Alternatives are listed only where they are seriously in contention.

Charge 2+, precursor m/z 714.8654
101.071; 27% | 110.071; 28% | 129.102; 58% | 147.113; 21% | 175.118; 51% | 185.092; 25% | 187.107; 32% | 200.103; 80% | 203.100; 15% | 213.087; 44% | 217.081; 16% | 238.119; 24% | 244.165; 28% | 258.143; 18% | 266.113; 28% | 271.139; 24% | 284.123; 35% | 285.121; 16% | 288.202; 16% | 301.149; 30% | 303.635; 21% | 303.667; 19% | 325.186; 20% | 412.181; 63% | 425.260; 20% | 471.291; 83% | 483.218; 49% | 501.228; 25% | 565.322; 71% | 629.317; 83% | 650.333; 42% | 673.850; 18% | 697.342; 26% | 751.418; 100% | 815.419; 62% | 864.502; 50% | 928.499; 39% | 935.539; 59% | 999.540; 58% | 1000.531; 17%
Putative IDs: {"ETAQAIK(cm)GM(ox)HIR": 0.75}
Observed mass: 1427.716 Da
Peak assignments: {"Q immonium": 101.071, "H immonium": 110.071, "y1": 175.118, "AQ internal": 200.103, "a2": 203.100, "b2-H2O": 213.087, "AQA internal": 271.139, "b3-H2O": 284.123, "y2": 288.202, "TAQ internal": 301.149, "b4-H2O": 412.181, "y3": 425.260, "b5-H2O": 483.218, "b5": 501.228, "y5-CH4SO": 565.322, "y5": 629.317, "y6-CH4SO": 751.418, "y6": 815.419, "y7-CH4SO": 864.502, "y7": 928.499, "y8-CH4SO": 935.539, "y8": 999.540}

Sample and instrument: Species listed for the study: Caenorhabditis elegans and Homo sapiens. The protease used was trypsin. Instrument: Q Exactive HF (fragmentation by HCD).